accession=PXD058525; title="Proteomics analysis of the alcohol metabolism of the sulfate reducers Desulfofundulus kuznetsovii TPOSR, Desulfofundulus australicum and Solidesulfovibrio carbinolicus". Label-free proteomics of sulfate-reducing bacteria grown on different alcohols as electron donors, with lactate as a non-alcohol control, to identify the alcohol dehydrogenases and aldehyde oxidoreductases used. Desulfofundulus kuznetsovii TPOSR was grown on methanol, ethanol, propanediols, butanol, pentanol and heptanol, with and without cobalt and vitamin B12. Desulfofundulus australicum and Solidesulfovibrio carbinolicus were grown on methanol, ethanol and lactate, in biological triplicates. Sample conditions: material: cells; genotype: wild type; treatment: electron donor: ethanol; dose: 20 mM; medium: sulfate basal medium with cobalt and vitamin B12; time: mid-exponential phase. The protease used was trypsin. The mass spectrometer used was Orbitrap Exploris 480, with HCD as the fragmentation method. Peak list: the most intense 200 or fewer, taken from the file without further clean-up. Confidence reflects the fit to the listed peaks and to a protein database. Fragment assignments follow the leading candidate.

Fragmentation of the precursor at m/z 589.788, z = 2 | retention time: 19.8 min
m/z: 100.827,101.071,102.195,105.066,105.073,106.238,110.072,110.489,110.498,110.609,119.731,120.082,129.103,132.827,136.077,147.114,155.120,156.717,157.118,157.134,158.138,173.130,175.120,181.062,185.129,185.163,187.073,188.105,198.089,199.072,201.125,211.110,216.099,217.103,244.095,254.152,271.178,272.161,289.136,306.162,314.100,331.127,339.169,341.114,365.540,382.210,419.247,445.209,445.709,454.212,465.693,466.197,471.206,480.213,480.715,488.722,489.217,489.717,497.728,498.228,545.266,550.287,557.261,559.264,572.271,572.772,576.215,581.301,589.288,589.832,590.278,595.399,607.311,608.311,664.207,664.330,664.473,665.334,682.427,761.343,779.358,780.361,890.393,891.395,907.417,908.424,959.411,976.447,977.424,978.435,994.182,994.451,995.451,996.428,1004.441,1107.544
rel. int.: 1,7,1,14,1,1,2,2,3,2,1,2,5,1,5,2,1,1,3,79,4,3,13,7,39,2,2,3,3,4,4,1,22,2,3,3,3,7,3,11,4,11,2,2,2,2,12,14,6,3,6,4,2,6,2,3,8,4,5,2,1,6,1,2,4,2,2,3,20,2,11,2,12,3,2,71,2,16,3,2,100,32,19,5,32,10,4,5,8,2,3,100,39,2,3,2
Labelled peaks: y1 +R at 175.12; y2 +M at 306.16; y3 +I at 419.25; y4 +M at 550.29; y5 +G at 607.31; y6 +G at 664.33; y7 +D at 779.36; y8 +Q at 907.42; y8^2+ at 454.21; y9 +S at 994.45; y9^2+ at 497.73; y10 +L at 1107.54; b2 +AL at 185.13; b3 +S at 272.16; b6 +QDG at 572.27; y2-NH3 at 289.14; y7-H2O at 761.34; y8-NH3 at 890.39; y8-H2O^2+ at 445.21; y9-H2O at 976.45; y9-NH3 at 977.42; y9-H2O^2+ at 488.72; y9-NH3^2+ at 489.22; y10-H2O^2+ at 545.27; b3-H2O at 254.15; b4-H2O at 382.21; a2 at 157.13; internal LS-CO at 173.13; internal SQ-CO at 188.11; internal SQ-H2O at 198.09; internal LS at 201.13; internal SQ at 216.10; internal QD at 244.10; internal SQD at 331.13; imm Q at 101.07; a2 13C at 158.14; internal SQ 13C at 217.10; y8-H2O^2+ 13C at 445.71; y9-NH3^2+ 13C at 489.72; y9^2+ 13C at 498.23; y5 13C at 608.31; y6 13C at 665.33; y7 13C at 780.36; y8-NH3 13C at 891.40; y8 13C at 908.42; y9-NH3 13C at 978.44; y9 13C at 995.45
Candidates, best first:
1) ALSQDGGMIMR (99%)
Formula: C47H83N15O16S2; Bonds covered: 10 of 10; Protein match: Uncharacterized protein (C3Y92_02965, A0A4P6HIB1); Location: 39-49; Observed mass: 1177.561 Da; Residues the ladder does not order: none